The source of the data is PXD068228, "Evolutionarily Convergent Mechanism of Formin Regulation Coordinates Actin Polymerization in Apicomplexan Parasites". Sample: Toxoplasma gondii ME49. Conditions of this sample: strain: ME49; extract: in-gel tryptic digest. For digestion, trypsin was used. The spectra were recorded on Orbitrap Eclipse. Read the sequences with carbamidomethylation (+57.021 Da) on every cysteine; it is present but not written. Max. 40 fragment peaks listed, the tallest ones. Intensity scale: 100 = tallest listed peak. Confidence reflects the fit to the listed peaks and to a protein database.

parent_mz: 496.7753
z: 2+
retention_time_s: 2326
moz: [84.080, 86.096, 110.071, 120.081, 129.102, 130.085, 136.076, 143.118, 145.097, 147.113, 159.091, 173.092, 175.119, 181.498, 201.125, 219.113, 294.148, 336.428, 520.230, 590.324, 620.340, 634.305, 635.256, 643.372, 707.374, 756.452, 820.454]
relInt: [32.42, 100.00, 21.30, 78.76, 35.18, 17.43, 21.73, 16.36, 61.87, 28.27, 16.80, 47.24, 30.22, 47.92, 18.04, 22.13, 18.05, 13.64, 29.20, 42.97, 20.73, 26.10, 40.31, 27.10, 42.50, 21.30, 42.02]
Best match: TALSLNVM[Oxidation]K (prob. 99%)
Modifications: oxidation on M8
Error: -1.2 ppm
Bond coverage: 5 of 8
From protein: RNA recognition motif-containing protein (TGME49_320100, A0A125YP27)
Neutral mass: 991.536 Da
Interpreted peaks: 84.080 -> Imm-K-NH3, 86.096 -> Imm-L/I, 129.102 -> y1-H2O+, 130.085 -> y1-NH3+, 145.097 -> a2+, 147.113 -> y1+, 173.092 -> b2+, 201.125 -> LS internal, 294.148 -> y2+, 620.340 -> y5+, 643.372 -> y6-CH4SO+, 707.374 -> y6+, 820.454 -> y7+